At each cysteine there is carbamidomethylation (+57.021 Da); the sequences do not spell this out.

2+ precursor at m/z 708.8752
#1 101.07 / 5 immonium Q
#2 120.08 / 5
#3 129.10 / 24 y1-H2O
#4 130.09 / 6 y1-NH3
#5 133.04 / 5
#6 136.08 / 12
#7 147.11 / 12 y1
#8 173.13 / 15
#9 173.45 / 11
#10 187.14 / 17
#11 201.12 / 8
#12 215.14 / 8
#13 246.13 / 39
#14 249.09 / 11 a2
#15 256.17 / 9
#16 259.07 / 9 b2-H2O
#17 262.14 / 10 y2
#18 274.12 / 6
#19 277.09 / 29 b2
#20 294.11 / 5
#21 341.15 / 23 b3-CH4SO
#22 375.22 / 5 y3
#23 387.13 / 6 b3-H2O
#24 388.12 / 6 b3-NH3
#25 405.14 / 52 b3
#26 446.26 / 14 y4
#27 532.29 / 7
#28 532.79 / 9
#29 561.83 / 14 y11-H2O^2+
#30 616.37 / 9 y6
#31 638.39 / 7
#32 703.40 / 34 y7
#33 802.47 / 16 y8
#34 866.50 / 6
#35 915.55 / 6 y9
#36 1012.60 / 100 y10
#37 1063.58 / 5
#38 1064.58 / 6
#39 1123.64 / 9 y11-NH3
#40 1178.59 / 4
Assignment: M[Oxidation]EQPLVSGIALDK
Conf.: near certain
Also possible: none in contention
Elemental formula: C61H105N15O21S
Calculated monoisotopic mass: 1415.7330 Da
Precursor error: +2.0 ppm
Matched intensity: 68%
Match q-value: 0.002
Peptide ends: one end was not made by the enzyme

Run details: Species in the dataset: Sulfurospirillum multivorans and Sulfurospirillum cavolei NBRC 109482. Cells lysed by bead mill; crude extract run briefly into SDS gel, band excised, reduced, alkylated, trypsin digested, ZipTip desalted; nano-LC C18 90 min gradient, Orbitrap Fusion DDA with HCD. Conditions of this sample: material: cells; extract: crude extract, short SDS gel cleanup. The digest was prepared with trypsin. MS instrument: Orbitrap Fusion | fragmentation: HCD.